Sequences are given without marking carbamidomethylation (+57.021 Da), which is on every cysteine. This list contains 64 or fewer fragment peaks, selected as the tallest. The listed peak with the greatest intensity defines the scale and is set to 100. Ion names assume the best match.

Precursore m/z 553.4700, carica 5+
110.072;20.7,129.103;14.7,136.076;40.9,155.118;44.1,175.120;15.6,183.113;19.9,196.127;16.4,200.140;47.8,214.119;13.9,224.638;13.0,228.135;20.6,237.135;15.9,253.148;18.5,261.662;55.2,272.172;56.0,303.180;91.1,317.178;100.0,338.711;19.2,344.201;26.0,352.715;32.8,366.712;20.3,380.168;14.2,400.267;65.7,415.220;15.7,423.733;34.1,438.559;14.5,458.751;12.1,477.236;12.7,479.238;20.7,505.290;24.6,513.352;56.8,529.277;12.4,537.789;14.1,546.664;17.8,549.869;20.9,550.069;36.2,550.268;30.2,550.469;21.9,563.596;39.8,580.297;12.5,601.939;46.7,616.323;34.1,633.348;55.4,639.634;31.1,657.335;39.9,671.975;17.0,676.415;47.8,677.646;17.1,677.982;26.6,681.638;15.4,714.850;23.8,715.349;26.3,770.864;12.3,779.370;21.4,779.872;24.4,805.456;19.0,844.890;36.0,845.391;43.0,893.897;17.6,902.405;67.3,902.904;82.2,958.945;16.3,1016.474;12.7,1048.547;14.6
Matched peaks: y1 175.12; y2 272.17; y3 400.27; y4 513.35; y5 676.42; y5++ 338.71; y6 805.46; y8 1048.55; y10++ 657.34; y10+++ 438.56; y11++ 714.85; y12++ 779.37; y13++ 844.89; y13+++ 563.60; y14++ 902.41; y14+++ 601.94; y15++ 958.95; y15+++ 639.63; y16+++ 677.65; y7-NH3++ 458.75; y9-NH3++ 580.30; y12-NH3++ 770.86; y14-NH3++ 893.90; b6-H2O 616.32; b8-H2O++ 415.22; b10-H2O++ 529.28; p-H2O^5 549.87; p-NH3^5 550.07; QV-CO internal 200.14; VN internal 214.12; QV internal 228.14; VH internal 237.14; HGGQ internal 380.17; H immonium 110.07; Y immonium 136.08; p-NH3^5 isotope 550.27; p-NH3^5 2nd isotope 550.47; y16+++ isotope 677.98; y11++ isotope 715.35; y12++ isotope 779.87; y13++ isotope 845.39; y14++ isotope 902.90
First choice: [Acetyl]-LVHGGQVNLDMEDHQDQEYIKPR (secure, 99%)
Chemical formula: C118H183N35O40S | Calculated mass: 2762.3082 Da | Error: +1.9 ppm | Species: Homo sapiens | Observed mass: 2762.314 Da

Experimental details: organism=Homo sapiens. The proteins were cleaved with trypsin. Spectra were acquired by HCD fragmentation.